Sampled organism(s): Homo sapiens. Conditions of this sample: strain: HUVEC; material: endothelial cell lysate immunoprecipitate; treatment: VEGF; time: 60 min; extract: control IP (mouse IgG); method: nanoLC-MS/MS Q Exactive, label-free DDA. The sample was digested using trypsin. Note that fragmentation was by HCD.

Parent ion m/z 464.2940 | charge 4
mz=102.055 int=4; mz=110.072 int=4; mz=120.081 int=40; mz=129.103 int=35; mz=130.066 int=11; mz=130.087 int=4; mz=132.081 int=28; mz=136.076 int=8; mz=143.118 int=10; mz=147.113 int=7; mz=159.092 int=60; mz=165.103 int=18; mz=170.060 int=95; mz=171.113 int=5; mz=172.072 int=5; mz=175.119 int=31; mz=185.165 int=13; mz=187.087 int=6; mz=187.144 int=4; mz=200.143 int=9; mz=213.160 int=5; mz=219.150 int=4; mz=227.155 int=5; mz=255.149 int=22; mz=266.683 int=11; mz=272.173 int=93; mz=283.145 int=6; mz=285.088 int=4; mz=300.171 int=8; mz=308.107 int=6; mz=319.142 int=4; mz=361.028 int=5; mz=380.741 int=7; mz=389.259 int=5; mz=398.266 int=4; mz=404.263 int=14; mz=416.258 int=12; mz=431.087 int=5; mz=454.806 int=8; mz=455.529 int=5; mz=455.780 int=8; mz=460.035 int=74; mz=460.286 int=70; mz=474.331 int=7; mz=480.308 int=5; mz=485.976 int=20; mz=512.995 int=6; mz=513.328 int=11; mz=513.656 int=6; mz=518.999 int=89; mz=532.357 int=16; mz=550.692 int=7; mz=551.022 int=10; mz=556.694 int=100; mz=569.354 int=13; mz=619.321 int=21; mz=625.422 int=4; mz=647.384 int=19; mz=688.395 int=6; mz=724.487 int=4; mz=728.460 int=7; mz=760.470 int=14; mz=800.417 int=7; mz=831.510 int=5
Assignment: WLVLRINKALDKTKR
Estimated confidence: 99%
Not ruled out: none in contention
PTMs: none
Molecular formula: C85H148N26O20
Explained intensity: 58%
Bonds covered: 10 of 14
From protein: Myosin-9 (MYH9, P35579)
Residues: 428-442
Order not shown by the fragments: L4-N7, T13-K14
Fragment ions: imm W (159.09), y1 (175.12), internal-LV-CO (185.17), internal-LV (213.16), y4++ (266.68), a2 (272.17), b2 (300.17), y6++ (380.74), y3 (404.26), y7++ (416.26), p-NH3++++ (460.04), p-NH3++++ isotope (460.29), y8++ (480.31), y12+++ (485.98), y13+++ (519.00), y4 (532.36), y14+++ (556.69), y5 (647.38), y12++ (728.46), y6 (760.47), y7 (831.51)